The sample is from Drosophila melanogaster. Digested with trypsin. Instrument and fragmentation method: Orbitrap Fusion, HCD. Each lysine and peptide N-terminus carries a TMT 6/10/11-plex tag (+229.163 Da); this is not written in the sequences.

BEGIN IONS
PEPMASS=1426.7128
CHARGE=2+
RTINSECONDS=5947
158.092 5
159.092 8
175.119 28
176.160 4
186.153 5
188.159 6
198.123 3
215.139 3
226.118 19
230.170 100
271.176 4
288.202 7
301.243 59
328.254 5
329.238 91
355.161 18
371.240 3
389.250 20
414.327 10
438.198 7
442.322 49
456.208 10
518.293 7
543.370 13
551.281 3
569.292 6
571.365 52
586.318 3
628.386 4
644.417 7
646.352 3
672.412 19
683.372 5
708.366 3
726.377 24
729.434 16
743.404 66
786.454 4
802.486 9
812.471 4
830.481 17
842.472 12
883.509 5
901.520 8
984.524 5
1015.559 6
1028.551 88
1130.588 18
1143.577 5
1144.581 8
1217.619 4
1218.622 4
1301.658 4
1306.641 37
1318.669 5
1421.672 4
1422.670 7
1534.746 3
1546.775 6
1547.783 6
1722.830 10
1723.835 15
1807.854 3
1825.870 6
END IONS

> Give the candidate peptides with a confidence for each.
VIETGTANDSTIDYDWVPQETLR
Chance of being right: 0.99

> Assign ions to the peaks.
230.17  whole tag
329.24  b1
1028.55  y8
743.40  y6
301.24  a1
571.37  b3
442.32  b2
1306.64  y10
175.12  y1
726.38  y6-NH3
389.25  y3
672.41  b4
226.12  PQ internal
355.16  PQE internal
1130.59  b9
830.48  b6
729.43  b5
1723.84  y14 iso1
543.37  a3
842.47  y7
456.21  PQET internal
1722.83  y14
414.33  a2
802.49  a6
159.09  imm W
901.52  b7
288.20  y2
644.42  a4
518.29  y4
1547.78  b13 iso1
1015.56  b8
1546.78  b13
569.29  PQETL internal
158.09  y1-NH3
1318.67  b11
1143.58  y9
883.51  b7-H2O
271.18  y2-NH3
1218.62  b10 iso1
1421.67  y11
1217.62  b10
812.47  b6-H2O
198.12  PQ-CO internal
371.24  y3-H2O
1807.85  b15-NH3
215.14  TI internal
1534.75  y12
646.35  y5

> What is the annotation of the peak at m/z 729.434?
m/z 729.434 is identified as b5, representing the first 5 residues (VIETG), charge 1+.

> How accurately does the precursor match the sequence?
The calculated m/z equals 1426.7112; accordingly, the error equals +1.1 ppm.

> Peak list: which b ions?
b1, b2, b3, b4, b5, b6, b7, b8, b9, b10, b11 and b13.

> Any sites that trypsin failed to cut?
No missed sites.